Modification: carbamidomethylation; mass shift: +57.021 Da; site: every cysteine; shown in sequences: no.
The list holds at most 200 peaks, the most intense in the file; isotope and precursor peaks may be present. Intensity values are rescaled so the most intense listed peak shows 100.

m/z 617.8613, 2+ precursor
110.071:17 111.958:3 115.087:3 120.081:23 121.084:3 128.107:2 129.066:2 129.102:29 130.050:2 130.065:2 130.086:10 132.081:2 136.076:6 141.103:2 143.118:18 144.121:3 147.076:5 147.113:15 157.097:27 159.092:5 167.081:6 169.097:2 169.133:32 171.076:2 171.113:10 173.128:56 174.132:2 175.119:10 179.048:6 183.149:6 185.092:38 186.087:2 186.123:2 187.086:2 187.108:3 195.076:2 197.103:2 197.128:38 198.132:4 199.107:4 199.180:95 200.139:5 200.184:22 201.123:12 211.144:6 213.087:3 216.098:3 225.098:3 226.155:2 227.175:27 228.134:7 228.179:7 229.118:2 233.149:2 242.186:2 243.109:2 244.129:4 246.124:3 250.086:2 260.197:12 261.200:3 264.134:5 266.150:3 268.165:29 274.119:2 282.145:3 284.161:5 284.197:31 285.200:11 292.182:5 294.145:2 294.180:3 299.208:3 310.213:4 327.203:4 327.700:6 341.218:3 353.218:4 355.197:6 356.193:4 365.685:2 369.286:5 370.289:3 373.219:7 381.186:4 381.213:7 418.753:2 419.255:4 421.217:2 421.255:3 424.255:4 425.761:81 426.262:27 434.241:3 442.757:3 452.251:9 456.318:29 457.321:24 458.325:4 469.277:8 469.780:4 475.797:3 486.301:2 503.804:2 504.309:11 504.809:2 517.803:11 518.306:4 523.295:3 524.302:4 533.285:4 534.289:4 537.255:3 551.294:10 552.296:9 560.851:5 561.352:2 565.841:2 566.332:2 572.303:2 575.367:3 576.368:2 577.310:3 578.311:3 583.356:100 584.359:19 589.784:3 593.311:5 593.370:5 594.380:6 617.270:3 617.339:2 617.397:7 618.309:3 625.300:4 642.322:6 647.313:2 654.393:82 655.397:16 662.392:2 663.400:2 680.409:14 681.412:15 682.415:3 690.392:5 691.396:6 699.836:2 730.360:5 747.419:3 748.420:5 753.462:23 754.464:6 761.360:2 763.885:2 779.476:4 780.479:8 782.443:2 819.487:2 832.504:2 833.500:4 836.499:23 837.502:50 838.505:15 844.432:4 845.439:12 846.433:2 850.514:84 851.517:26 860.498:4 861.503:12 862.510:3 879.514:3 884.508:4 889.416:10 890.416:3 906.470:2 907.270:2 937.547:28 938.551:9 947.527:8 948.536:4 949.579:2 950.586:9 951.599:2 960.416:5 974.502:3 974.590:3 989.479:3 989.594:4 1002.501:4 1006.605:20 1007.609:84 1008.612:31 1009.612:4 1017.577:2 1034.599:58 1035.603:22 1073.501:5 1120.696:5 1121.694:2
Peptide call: SIPSPVAPLPTR [0.99]
Modified residues: none; Molecular formula: C56H95N15O16; Precursor mass error: -0.1 ppm; Explained intensity: 38%; Bonds covered: 9 of 11; Source protein: Potassium voltage-gated channel subfamily B member 1 (KCNB1, E1BDC5); Taxon: Bos taurus; Observed mass: 1233.708 Da; Stretches of unproven order: S1-I2, P10-T11
Explained peaks:
- 583.356: y5
- 850.514: y8
- 654.393: y6
- 425.761: y8 2+
- 1034.599: y10
- 173.128: a2
- 268.165: int PVA
- 937.547: y9
- 426.262: y8 2+ 13C
- 851.517: y8 13C
- 753.462: y7
- 1035.603: y10 13C
- 584.359: y5 13C
- 655.397: y6 13C
- 201.123: b2
- 517.803: y10 2+
- 175.119: y1
- 938.551: y9 13C
- 452.251: int PSPVA
- 469.277: y9 2+
- 381.213: int PSPV
- 373.219: y3
- 754.464: y7 13C
- 327.700: y6 2+
- 355.197: int SPVA
- 264.134: int PSP-H2O
- 284.161: int SPV
- 469.780: y9 2+ 13C
- 518.306: y10 2+ 13C
- 356.193: y3-NH3
- 266.150: int SPV-H2O
- 282.145: int PSP
- 1017.577: y10-NH3
- 486.301: y4
- 174.132: a2 13C
- 566.332: y5-NH3
- 832.504: y8-H2O

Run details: The sample was obtained from Bos taurus. Limited proteolysis coupled to mass spectrometry (LiP-MS) was used to map structural changes in the rod cyclic nucleotide-gated channel when it binds calmodulin, directly in native bovine rod outer segment membranes. Membrane suspensions were incubated with increasing amounts of calmodulin (0-3 ug) and briefly digested with proteinase K (LiP), or mock-treated with water as trypsin-only controls, in quadruplicates. The peptides result from digestion with trypsin. Fragmentation was carried out by HCD, with Orbitrap Exploris 480 as the instrument.